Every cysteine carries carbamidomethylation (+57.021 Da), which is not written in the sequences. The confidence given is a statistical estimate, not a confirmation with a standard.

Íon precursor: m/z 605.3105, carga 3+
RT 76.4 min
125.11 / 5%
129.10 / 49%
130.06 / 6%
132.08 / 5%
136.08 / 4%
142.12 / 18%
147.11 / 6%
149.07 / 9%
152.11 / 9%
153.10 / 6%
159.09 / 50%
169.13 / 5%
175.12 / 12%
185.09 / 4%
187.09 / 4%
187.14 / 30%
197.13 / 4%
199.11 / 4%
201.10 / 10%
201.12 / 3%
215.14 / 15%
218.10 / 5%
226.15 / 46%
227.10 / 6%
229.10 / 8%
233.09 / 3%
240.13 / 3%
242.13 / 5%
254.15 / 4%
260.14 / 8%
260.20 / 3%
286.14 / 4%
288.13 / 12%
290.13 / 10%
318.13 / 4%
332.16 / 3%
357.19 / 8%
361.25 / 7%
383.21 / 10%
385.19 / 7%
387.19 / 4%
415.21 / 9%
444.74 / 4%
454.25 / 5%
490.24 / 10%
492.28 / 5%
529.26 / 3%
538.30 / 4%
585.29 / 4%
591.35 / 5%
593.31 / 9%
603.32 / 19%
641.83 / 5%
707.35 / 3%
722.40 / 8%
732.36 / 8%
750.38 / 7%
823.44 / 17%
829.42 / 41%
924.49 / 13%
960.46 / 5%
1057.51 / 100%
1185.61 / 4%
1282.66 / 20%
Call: LTWMPKPMPELWER [very high, 99%]
Calculated mass: 1812.9055 Da; Matched intensity: 66%; Species: Dreissena polymorpha; Precursor neutral mass: 1812.910 Da; Residues whose order the peaks leave open: L1-T2, W12-E13
Assignments:
ion	m/z
y8	1057.51
W immonium	159.09
int PK	226.15
y6	829.42
a2	187.14
y10	1282.66
y4	603.32
b2	215.14
int TW	288.13
y1	175.12
int MP-CO	201.10
b3-H2O	383.21
y3	490.24
int WM-CO	290.13
y9^2+	593.31
y6^2+	415.21
int MP	229.10
int TW-CO	260.14
y5	732.36
int MPK	357.19
int PE	227.10
y7	960.46
int MPKP	454.25
y10^2+	641.83
b2-H2O	197.13
y9	1185.61
int PE-CO	199.11
int WM	318.13
y8^2+	529.26
y11^2+	707.35

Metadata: In terms of species, the sample is from Dreissena polymorpha. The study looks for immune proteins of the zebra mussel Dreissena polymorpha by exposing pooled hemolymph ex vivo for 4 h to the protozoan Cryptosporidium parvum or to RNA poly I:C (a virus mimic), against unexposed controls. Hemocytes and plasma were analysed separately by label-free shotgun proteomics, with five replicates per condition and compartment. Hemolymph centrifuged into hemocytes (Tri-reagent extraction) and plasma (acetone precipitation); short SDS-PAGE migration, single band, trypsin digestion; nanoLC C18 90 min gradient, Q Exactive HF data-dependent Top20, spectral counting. Protein cleavage by trypsin. Source instrument: Q Exactive HF.